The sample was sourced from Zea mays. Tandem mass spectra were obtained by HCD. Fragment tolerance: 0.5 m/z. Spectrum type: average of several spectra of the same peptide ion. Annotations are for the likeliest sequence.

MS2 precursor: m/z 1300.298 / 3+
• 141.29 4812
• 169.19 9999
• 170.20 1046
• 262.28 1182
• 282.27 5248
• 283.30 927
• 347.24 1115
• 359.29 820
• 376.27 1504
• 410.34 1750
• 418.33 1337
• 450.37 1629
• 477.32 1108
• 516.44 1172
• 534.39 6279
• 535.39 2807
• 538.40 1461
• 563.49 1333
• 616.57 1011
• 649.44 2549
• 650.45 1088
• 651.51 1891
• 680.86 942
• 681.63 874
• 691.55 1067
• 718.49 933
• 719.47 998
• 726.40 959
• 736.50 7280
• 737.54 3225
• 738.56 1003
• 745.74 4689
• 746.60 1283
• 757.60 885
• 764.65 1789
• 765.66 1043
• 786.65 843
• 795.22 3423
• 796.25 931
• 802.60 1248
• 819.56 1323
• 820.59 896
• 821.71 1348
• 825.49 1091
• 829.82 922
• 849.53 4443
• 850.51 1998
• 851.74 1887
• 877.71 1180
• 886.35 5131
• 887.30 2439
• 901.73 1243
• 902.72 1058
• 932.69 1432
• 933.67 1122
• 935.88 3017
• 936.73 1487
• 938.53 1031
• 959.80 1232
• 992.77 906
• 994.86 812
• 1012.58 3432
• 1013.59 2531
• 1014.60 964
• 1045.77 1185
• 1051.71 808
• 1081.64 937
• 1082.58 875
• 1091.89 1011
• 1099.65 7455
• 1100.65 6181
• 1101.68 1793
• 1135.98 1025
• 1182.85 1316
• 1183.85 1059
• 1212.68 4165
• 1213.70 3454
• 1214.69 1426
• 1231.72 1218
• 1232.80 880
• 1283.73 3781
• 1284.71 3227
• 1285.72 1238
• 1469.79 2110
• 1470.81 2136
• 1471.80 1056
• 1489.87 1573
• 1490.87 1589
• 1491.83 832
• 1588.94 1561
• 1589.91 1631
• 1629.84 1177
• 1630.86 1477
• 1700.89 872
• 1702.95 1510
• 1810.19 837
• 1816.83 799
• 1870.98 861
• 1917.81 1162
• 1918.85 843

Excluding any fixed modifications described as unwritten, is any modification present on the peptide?
Yes, it carries carbamidomethylation on C22.

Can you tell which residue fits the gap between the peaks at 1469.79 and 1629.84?
The step is 160.05; cysteine (C) with carbamidomethylation has residue mass 160.03 and matches it.

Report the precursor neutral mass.
M = (m/z − 1.00728) × 3 = 3897.872 Da.

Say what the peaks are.
141.29: a2 | 169.19: b2 | 262.28: y2 | 282.27: b3 | 359.29: y3-NH3 | 376.27: y3 | 450.37: b5 | 477.32: y4 | 534.39: y5 | 535.39: y5+i | 563.49: b6 | 649.44: y6 | 650.45: y6+i | 691.55: b7 | 736.50: y7 | 737.54: y7+i | 802.60: b8-NH3 | 819.56: b8 | 820.59: b8+i | 821.71: b15^2 | 849.53: y8 | 850.51: y8+i | 886.35: b16^2 | 932.69: b9 | 935.88: b17^2 | 1012.58: y9 | 1013.59: y9+i | 1045.77: b10 | 1099.65: y10 | 1100.65: y10+i | 1135.98: b21^2 | 1182.85: b11 | 1183.85: b11+i | 1212.68: y11 | 1213.70: y11+i | 1283.73: y12 | 1284.71: y12+i | 1469.79: y13 | 1470.81: y13+i | 1629.84: y14 | 1630.86: y14+i | 1700.89: y15 | 1702.95: b31-H2O^2

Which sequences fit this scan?
PALPALQQLIHSQDEEVLTDAC(cam)WALSYLSDGTNDK (prob. 99%)

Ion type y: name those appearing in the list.
y2, y3, y4, y5, y6, y7, y8, y9, y10, y11, y12, y13, y14 and y15.

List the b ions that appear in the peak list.
b2, b3, b5, b6, b7, b8, b9, b10, b11, b15, b16, b17 and b21.

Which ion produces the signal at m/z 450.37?
The m/z 450.37 peak is b5, meaning the first 5 residues (PALPA), charge 1+.

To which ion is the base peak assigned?
The peak at m/z 169.19 is the ion b2, which here means the first 2 residues (PA), charge 1+.